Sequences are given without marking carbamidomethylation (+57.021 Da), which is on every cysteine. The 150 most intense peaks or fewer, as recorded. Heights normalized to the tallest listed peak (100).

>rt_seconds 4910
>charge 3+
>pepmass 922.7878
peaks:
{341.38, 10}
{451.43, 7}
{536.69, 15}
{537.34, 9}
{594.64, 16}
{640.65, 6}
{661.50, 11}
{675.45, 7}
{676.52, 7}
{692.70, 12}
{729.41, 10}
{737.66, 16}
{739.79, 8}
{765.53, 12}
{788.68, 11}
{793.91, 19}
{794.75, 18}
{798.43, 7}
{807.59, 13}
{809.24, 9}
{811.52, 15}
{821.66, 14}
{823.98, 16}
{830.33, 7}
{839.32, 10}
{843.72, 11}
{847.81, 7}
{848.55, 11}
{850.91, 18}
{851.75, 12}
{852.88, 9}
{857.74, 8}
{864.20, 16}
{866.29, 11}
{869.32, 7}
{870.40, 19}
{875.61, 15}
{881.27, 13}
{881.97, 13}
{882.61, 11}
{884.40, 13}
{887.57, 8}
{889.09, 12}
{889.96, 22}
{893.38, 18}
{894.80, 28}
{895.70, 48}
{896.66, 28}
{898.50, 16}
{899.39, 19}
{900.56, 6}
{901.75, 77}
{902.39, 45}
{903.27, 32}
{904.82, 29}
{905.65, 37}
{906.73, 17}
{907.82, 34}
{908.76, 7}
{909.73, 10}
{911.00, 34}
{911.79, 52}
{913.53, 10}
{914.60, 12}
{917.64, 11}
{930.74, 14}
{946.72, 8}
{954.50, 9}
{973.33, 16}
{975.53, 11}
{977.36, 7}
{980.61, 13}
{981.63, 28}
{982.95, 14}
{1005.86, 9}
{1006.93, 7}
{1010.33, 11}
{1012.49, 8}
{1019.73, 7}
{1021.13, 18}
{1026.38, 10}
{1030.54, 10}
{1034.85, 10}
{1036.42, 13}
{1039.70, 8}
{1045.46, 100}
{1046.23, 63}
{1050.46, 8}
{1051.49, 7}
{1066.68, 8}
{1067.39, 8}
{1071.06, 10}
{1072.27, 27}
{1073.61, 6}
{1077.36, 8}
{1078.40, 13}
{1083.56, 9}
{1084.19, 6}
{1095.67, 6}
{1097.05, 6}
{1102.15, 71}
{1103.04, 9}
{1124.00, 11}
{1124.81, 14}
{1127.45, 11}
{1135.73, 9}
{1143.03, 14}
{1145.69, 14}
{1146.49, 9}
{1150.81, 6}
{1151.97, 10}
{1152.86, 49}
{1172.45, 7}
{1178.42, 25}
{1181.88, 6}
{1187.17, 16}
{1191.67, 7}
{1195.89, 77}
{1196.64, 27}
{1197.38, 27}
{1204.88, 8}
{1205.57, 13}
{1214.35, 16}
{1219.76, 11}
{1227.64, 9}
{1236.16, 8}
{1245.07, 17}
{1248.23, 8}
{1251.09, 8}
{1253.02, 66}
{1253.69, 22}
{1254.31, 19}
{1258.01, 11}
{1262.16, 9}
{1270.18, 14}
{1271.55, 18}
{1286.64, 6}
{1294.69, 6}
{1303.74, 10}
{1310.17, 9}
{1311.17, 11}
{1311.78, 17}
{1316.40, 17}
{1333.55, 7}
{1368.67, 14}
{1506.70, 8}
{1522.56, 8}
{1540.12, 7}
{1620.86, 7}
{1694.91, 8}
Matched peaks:
341.38 → y3
737.66 → y13++
765.53 → y6
793.91 → y14++
847.81 → b15++
902.39 → y7
903.27 → y7 13C
954.50 → b8
980.61 → y17++
1045.46 → y18++
1050.46 → b9-NH3
1051.49 → b9-NH3 13C
1067.39 → b9
1195.89 → y21++
1253.02 → y22++
1262.16 → b22++
1310.17 → y23++
1694.91 → b15
Putative peptide: M(ox)DNSTIEFLLLQASDGIHHWTPPK
Estimated confidence: almost certain, 99%
Chemical formula: C124H188N32O38S
Mass error: -2.4 ppm
Intensity explained: 19%
Taxon: Mus musculus
Order not shown by the fragments: S4-I6, Q12-D15, G16-I17, H19-T21, P23-K24

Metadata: Taxonomy: Mus musculus. Sample conditions: run type: fraction series; material: brain; extract: whole proteome, in-gel tryptic digest; fraction: 11. Enzymatic digestion was performed using trypsin. Precursors were fragmented using CID; instrument: LTQ Orbitrap. The fragment scans are low resolution (about ±0.5 m/z).